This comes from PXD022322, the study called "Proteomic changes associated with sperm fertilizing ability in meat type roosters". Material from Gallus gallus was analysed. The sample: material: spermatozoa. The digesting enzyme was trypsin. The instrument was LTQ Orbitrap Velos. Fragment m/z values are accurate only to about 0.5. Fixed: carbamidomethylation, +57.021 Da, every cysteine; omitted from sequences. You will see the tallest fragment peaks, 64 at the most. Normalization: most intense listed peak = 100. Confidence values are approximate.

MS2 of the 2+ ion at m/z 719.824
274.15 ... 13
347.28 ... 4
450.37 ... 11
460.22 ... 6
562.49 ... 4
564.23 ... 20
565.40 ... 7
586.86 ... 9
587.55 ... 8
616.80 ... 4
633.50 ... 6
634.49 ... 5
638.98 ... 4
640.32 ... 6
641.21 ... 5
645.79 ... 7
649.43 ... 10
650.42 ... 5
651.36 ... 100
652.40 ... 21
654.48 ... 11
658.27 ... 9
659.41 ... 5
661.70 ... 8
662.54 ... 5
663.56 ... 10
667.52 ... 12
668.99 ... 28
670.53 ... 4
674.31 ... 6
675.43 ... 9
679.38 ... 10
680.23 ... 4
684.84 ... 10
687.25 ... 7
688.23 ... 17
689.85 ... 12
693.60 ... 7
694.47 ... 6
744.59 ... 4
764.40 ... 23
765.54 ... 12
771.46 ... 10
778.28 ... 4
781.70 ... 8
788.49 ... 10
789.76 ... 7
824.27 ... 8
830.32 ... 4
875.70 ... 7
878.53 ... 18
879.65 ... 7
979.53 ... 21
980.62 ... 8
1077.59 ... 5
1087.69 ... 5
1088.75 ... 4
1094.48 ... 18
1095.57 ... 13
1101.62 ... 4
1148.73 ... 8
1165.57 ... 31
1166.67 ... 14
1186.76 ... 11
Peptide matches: {"LCADTNLSNM(+15.99)QR": "99%"}
Molecular formula: C55H95N19O22S2; Calculated mass: 1437.6340 Da; Intensity explained: 58%; Cleavages seen: 9 of 11; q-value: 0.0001; Source protein: Importin-5 (IPO5, A0A8V0XP15); Residues: 327-338; Measured neutral mass: 1437.633 Da
Peak identities:
274.15 → b(2)
450.37 → y(3)
460.22 → b(4)
564.23 → y(4)
565.40 → y(4) 13C
651.36 → y(5)
652.40 → y(5) 13C
654.48 → y(11)-H2O++
658.27 → b(6)-NH3
663.56 → y(11)++
675.43 → b(6)
764.40 → y(6)
765.54 → y(6) 13C
771.46 → b(7)-NH3
788.49 → b(7)
878.53 → y(7)
879.65 → y(7) 13C
979.53 → y(8)
980.62 → y(8) 13C
1077.59 → y(9)-NH3
1094.48 → y(9)
1095.57 → y(9) 13C
1165.57 → y(10)
1166.67 → y(10) 13C